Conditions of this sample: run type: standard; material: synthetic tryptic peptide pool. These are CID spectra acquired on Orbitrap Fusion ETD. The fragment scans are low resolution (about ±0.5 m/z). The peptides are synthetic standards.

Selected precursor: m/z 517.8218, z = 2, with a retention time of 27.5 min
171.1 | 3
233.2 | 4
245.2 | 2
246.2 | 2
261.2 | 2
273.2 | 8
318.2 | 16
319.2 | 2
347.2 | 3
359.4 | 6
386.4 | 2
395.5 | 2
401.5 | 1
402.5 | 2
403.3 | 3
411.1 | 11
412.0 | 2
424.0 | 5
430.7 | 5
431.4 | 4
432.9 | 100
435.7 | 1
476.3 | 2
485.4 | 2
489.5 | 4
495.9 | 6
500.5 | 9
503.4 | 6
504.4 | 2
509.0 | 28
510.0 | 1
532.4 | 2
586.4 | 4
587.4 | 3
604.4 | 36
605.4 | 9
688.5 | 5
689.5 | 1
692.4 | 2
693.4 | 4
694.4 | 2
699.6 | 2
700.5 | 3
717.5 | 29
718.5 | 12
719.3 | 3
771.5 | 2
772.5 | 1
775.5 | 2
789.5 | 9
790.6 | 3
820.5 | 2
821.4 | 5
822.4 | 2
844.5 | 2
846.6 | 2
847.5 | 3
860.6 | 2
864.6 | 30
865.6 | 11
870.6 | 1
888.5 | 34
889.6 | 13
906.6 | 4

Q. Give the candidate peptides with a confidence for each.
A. GIFITRTVK
Chance of being right: 99%

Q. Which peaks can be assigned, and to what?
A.
y7(2+): 432.9
y5: 604.4
b8: 888.5
y7: 864.6
y6: 717.5
parent-H2O(2+): 509.0
b3: 318.2
b8 M+1: 889.6
y6 M+1: 718.5
y7 M+1: 865.6
b7: 789.5
y5 M+1: 605.4
y4: 503.4
y6(2+): 359.4
b6: 688.5
y5-H2O: 586.4
y8(2+): 489.5
b4: 431.4
b2: 171.1
y3: 347.2
b7 M+1: 790.6
y7-NH3: 847.5
a4: 403.3
y6-NH3: 700.5
y2: 246.2
y7-H2O: 846.6
y6-H2O: 699.6
b5: 532.4
b6 M+1: 689.5

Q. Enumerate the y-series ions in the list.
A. y2, y3, y4, y5, y6, y7 and y8.

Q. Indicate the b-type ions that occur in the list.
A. b2, b3, b4, b5, b6, b7 and b8.